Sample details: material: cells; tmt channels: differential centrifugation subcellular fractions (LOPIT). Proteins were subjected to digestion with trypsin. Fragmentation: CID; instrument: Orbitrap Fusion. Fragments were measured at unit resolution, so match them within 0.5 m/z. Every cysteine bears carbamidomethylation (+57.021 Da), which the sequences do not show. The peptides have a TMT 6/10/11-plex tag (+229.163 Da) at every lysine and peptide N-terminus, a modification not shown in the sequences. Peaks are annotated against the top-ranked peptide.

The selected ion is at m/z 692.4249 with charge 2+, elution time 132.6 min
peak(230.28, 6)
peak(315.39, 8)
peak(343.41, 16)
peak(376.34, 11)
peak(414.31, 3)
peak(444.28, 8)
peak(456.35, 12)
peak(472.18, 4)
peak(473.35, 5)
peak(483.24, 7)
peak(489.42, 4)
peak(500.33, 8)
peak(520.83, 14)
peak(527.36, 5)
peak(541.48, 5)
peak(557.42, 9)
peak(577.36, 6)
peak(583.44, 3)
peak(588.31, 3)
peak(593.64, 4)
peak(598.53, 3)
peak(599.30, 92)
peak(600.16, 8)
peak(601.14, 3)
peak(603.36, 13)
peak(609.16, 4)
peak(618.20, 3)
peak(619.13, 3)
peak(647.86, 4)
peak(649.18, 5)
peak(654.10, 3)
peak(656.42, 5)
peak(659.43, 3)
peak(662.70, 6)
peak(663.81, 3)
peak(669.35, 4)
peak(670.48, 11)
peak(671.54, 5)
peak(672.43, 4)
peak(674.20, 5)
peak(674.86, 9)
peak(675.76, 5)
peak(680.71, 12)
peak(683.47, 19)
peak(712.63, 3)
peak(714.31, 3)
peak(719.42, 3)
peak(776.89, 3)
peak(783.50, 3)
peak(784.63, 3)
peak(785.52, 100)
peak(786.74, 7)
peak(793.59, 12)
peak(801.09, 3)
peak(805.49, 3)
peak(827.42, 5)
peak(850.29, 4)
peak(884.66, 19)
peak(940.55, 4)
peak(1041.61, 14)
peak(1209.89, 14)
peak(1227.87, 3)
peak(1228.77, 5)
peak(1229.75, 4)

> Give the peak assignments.
y4 (500.33), y5 +V (599.30), y6 +D (714.31), y7 +L (827.42), y7^2+ (414.31), y8 +I (940.55), y9 +T (1041.61), b1 +L (343.41), b2 +T (444.28), b3 +I (557.42), b4 +L (670.48), b5 +D (785.52), b6 +V (884.66), b9 +PLD (1209.89), y4-NH3 (483.24), a1 (315.39), p-H2O^2+ (683.47), y5 isotope (600.16), b4 isotope (671.54)

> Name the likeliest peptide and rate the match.
LTILDVPLDR
Certainty: high, 99%

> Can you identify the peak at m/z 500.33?
The annotation at m/z 500.33 is y4, which stands for the last 4 residues (PLDR), charge 1+.

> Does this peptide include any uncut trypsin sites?
Count: 0.